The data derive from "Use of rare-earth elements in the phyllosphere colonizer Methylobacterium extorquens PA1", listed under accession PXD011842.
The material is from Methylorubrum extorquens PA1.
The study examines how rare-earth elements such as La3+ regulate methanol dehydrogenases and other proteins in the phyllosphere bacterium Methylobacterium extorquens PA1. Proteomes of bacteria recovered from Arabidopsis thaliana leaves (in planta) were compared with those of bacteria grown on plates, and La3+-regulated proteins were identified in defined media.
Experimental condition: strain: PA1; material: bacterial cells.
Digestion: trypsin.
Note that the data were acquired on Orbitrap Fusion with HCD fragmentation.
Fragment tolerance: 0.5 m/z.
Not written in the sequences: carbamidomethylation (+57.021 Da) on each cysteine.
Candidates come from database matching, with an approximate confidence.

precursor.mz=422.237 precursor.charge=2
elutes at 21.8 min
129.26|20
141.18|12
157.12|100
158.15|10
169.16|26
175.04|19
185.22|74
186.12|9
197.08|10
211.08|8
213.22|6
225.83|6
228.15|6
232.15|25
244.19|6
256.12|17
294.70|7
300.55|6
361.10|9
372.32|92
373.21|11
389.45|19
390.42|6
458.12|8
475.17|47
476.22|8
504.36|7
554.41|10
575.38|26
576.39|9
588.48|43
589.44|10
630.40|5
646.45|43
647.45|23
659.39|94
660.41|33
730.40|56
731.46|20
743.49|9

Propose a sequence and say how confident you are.
IAALNEGR
Chance of being right: 0.99

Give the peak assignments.
a2 157.12
y6 659.39
b2 185.22
y7 730.40
y4 475.17
y5 588.48
y6 13C 660.41
y2 232.15
y7 13C 731.46
y1 175.04
b3 256.12
y5 13C 589.44
y3 361.10
y4 13C 476.22
y4-NH3 458.12
y5 2+ 294.70
a3 228.15

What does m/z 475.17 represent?
The peak at m/z 475.17 is y4: the last 4 residues (NEGR), charge 1+.

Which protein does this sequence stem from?
UDP-glucose 6-dehydrogenase (BK022_05820, A0A1S1P9W5), residues 36 to 43; the same sequence is also encoded elsewhere (other genes: 3).